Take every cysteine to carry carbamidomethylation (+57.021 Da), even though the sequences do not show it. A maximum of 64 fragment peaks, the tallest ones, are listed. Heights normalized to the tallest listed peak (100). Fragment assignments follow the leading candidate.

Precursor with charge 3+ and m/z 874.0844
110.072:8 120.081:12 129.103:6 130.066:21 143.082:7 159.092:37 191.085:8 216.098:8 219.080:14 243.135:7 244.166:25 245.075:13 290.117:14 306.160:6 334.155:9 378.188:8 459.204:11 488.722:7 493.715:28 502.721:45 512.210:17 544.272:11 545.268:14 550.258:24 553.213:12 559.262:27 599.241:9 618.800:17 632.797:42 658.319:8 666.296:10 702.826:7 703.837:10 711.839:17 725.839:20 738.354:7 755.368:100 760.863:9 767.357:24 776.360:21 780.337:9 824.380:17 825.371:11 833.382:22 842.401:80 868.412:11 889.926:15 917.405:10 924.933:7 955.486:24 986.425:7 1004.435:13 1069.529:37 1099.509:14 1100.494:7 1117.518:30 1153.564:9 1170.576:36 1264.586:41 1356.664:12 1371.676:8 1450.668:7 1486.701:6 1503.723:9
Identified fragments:
244.166  y2
544.272  y6
658.319  y7
755.368  y8
378.188  y8++
842.401  y9
955.486  y10
1069.529  y11
1170.576  y12
1356.664  y13
1503.723  y14
553.213  b6
666.296  b7
780.337  b8
917.405  b9
459.204  b9++
1004.435  b10
502.721  b10++
1117.518  b11
559.262  b11++
1264.586  b12
632.797  b12++
1450.668  b13
725.839  b13++
776.360  b14++
833.382  b15++
889.926  b16++
129.103  y1-H2O
825.371  y9-NH3
1486.701  y14-NH3
986.425  b10-H2O
493.715  b10-H2O++
1099.509  b11-H2O
1100.494  b11-NH3
550.258  b11-H2O++
767.357  b14-H2O++
924.933  b17-NH3++
868.412  precursor-NH3+++
216.098  int(TN)
306.160  int(FW-CO)
334.155  int(FW)
512.210  int(PNGGGE)
110.072  imm. H
120.081  imm. F
159.092  imm. W
Top candidate: FN(-nh3)GGGHINHSIFWTNLSPNGGGEPK, probability 0.65 / another sequence or form, probability 0.35
Measured neutral mass: 2619.231 Da

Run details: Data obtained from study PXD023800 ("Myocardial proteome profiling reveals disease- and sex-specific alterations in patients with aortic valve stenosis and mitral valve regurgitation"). Origin (species): Homo sapiens. The sample: run type: pooled QC; method: Q Exactive HF-X, label-free data-dependent acquisition, unfractionated. The protease here was trypsin. Dissociation method: HCD.